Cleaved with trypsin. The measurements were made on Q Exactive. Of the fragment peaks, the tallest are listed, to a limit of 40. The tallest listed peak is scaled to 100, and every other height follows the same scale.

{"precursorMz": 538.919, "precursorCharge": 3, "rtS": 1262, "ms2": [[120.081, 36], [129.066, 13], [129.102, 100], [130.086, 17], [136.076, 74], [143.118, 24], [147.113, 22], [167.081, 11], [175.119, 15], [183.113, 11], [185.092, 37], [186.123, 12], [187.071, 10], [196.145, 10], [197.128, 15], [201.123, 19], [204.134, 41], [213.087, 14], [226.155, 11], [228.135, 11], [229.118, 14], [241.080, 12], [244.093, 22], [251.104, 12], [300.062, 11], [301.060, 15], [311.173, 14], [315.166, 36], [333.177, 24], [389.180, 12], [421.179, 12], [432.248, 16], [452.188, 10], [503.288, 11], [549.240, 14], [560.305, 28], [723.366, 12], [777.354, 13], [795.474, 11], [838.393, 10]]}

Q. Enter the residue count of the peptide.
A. Number of residues: 15.

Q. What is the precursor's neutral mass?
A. 1613.735 Da [(m/z − 1.00728) × 3].

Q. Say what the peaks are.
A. 147.113 [y1 +K], 204.134 [y2 +G], 333.177 [y3 +E], 432.248 [y4 +V], 503.288 [y5 +A], 560.305 [y6 +G], 723.366 [y7 +Y], 838.393 [y8 +D], 213.087 [b2 +DP], 777.354 [b7], 389.180 [b7++], 129.102 [y1-H2O], 130.086 [y1-NH3], 186.123 [y2-H2O], 315.166 [y3-H2O], 185.092 [a2], 129.066 [int(GA)], 187.071 [int(GE)], 201.123 [int(ID-CO)], 228.135 [int(GAV)], 229.118 [int(ID)], 452.188 [int(GEHQ)], 549.240 [int(PGEHQ)], 136.076 [imm Y]

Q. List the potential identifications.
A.
1) DPGEHQIDYGAVEGK (99%)

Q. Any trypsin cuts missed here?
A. None present.

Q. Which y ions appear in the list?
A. y1, y2, y3, y4, y5, y6, y7 and y8.

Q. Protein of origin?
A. Clustered mitochondria protein homolog (CLU1, A0A177D1U3, Alternaria alternata), residues 489 to 503.

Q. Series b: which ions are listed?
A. b2 and b7.